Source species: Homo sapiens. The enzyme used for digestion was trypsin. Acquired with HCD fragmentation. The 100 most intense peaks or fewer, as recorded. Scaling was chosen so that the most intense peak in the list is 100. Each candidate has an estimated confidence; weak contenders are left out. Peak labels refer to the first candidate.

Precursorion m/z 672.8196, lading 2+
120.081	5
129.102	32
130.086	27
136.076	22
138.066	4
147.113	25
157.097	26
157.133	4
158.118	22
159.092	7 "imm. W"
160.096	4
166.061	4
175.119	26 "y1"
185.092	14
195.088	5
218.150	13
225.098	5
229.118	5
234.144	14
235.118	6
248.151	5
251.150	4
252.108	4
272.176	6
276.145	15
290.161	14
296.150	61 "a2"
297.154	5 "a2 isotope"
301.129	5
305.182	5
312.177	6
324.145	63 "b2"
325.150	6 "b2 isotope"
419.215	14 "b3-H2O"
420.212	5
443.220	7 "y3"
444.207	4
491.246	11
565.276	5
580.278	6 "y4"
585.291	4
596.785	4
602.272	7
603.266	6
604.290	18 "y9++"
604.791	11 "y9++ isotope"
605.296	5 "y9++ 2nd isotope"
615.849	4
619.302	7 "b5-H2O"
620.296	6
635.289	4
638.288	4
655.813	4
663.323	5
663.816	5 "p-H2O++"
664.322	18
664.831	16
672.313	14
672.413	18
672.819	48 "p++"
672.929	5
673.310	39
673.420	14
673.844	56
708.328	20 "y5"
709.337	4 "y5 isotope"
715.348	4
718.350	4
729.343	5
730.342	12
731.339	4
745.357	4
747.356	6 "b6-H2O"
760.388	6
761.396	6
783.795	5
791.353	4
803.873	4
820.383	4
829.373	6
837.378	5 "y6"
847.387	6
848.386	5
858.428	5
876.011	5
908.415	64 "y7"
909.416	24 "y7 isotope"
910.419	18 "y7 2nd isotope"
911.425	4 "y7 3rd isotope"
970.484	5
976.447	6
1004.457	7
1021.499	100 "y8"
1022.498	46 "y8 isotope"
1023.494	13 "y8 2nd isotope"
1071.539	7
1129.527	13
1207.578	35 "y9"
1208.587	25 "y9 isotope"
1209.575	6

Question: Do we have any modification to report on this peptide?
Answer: None.

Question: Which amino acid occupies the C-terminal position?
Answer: R = arginine.

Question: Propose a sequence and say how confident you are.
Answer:
1) HWLAEQHHMR, probability 0.99

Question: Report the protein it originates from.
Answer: Deoxynucleotidyltransferase terminal-interacting protein 1 (DNTTIP1, Q9H147), residues 250 to 259.